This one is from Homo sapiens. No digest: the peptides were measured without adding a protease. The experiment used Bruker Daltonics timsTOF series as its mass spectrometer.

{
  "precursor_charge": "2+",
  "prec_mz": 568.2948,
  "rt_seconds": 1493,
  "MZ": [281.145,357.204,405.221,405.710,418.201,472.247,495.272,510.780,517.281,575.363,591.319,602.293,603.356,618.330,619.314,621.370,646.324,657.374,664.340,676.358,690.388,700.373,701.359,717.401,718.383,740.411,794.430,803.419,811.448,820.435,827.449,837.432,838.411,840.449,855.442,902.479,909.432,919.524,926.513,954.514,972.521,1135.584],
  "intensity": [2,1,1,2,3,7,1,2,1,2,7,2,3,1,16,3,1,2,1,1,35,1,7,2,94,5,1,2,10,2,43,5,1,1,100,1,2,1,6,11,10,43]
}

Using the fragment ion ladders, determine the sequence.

Precursor: m/z 568.2948; charge: 2+; neutral mass: 1134.575 Da.

Reading the y ions from the C-terminus, with water plus a proton (19.018) as the start:
y2 281.145: +262.127 = perhaps V + Y (order unknown)
y3 418.201: +137.056 = H
y4 517.281: +99.080 = V
y5 664.340: +147.059 = F
y6 820.435: +156.095 = R
From the final y ion to the whole peptide (MH+): 315.15 = a gap, left open

b series, read from the N-terminus, beginning at a proton (1.007):
b? 472.247: +471.240 = a gap, left open
b? 619.314: +147.067 = F
b? 718.383: +99.069 = V
b? 855.442: +137.059 = H
b? 954.514: +99.072 = V
The whole peptide (MH+ - H2O) lies 163.06 above the last b ion, matching Y

That gives <315.15>RFVHVY; these steps do not settle the rest.

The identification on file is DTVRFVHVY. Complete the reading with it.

- DTV: calculated 315.143, observed 315.15
Peptide mass: 1134.582 Da (calculated).

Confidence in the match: very high
Fragment ions: 281.145 y(2); 418.201 y(3); 517.281 y(4); 664.340 y(5); 820.435 y(6); 919.524 y(7); 510.780 y(8)++; 472.247 b(4); 619.314 b(5); 718.383 b(6); 855.442 b(7); 954.514 b(8); 803.419 y(6)-NH3; 902.479 y(7)-NH3; 602.293 b(5)-NH3; 700.373 b(6)-H2O; 701.359 b(6)-NH3; 837.432 b(7)-H2O; 838.411 b(7)-NH3; 591.319 a(5); 690.388 a(6); 827.449 a(7); 926.513 a(8); 1135.584 p